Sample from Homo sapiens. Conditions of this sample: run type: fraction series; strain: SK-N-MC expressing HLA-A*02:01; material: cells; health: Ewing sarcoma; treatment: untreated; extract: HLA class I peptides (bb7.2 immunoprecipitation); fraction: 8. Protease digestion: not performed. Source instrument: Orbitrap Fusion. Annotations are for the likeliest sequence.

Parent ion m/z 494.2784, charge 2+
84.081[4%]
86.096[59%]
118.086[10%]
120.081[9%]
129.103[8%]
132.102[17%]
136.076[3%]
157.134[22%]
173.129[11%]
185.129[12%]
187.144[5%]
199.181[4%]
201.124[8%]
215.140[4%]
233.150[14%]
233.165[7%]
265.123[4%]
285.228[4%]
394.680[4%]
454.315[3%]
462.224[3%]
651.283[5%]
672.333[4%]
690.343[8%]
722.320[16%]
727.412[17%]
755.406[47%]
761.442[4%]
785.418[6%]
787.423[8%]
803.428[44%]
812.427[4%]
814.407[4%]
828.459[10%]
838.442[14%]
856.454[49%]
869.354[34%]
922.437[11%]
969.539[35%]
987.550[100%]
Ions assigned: y1+ +L at 132.102; y2+ +T at 233.150; y6+ at 690.343; y7+ +L at 803.428; b2+ +AL at 185.129; b4+ +LR at 454.315; b7+ +DGE at 755.406; b8+ +T at 856.454; y2-H2O+ at 215.140; y6-H2O+ at 672.333; y7-H2O+ at 785.418; b8-H2O+ at 838.442; a2+ at 157.134; a7+ at 727.412; a8+ at 828.459; parent+ at 987.550; Imm-L/I at 86.096
Rank 1: ALLRDGETL
Match confidence: 99%
Next best: -
PTMs: none
Elemental formula: C42H74N12O15
Explained intensity: 68%
Cleavages seen: 5 of 8
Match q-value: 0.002
Source protein: Plastin-3 (PLS3, P13797)
Residues: 253-261
Measured neutral mass: 986.542 Da
Order not shown by the fragments: A1-L2, D5-E7